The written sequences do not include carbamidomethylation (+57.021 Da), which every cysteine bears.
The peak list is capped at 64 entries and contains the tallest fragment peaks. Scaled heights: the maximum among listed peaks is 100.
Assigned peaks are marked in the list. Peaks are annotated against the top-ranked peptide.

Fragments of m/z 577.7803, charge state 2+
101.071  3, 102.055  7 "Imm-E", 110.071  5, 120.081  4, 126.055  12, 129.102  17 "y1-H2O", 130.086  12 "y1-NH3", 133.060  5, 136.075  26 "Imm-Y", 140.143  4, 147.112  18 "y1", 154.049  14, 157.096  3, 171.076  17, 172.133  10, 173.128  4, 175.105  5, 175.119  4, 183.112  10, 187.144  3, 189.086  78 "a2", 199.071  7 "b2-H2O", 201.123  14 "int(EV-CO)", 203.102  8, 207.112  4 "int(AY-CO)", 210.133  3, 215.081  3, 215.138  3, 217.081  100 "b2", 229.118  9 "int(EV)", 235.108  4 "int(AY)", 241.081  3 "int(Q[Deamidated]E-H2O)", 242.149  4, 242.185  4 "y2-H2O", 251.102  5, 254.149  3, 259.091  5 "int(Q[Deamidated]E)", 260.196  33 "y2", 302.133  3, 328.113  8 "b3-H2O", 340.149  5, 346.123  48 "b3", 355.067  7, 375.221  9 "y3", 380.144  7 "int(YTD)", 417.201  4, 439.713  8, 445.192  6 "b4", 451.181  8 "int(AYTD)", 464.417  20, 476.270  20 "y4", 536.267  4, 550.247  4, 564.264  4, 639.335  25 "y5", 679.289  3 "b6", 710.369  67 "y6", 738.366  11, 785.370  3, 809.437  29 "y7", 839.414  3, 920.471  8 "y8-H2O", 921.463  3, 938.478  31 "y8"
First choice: SQ[Deamidated]EVAYTDIK (confident)
Theoretical neutral mass: 1153.5503 Da
Mass error: -3.7 ppm
Intensity explained: 74%
Bonds covered: 8 of 9
Taxon: Homo sapiens
Measured neutral mass: 1153.546 Da

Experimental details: Derived from Homo sapiens. Experimental condition: extract: multidrug inhibitor bead kinase enrichment; method: 2 m monolithic silica-C18 column, Q Exactive. Proteolysis: trypsin. Fragmented by HCD.